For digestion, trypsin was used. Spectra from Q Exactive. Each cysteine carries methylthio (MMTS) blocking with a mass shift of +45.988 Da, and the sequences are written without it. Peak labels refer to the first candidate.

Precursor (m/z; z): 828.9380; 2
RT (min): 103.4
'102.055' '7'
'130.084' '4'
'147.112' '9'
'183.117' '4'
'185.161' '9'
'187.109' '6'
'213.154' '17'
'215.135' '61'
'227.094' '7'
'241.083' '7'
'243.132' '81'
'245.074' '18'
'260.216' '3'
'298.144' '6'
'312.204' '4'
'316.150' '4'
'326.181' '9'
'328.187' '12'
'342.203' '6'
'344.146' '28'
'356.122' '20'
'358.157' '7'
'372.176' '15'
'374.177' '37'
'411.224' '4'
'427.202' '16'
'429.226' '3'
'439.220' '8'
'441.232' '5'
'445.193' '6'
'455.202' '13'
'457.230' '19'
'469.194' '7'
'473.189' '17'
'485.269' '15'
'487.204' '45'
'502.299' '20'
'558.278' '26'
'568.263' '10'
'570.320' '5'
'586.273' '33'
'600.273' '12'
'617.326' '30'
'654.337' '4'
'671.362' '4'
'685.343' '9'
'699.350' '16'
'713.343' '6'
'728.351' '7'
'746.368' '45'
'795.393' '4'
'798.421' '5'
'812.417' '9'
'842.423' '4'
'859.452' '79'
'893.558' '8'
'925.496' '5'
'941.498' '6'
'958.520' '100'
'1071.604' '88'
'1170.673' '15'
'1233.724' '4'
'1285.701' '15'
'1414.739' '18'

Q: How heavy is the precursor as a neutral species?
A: It is 1655.861 Da, since (m/z − 1.00728) × 2 gives that value.

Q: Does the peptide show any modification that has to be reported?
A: No, there is none to report.

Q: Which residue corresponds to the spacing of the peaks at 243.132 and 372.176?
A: A gap of 129.044 fits glutamate (E), residue mass 129.043.

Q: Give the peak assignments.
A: 102.06 Imm-E, 130.08 y1-17, 147.11 y1, 243.13 b2, 328.19 internal DVI, 342.20 internal VLE, 344.15 internal EDV, 372.18 b3, 457.23 internal EDVI, 469.19 b4-18, 473.19 internal EEDV, 485.27 y4-17, 487.20 b4, 502.30 y4, 558.28 a5, 568.26 b5-18, 586.27 b5, 617.33 y5, 671.36 a6, 699.35 b6, 728.35 y6-18, 746.37 y6, 798.42 b7, 842.42 y7-17, 859.45 y7, 941.50 y8-17, 958.52 y8, 1071.60 y9, 1170.67 y10, 1285.70 y11, 1414.74 y12

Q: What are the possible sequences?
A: LEEDVIVLEDQNLK
Probability correct: 0.99

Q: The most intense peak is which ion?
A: What appears at m/z 958.520 is y8, namely the last 8 residues (VLEDQNLK), charge 1+.

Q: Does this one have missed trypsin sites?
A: No, none.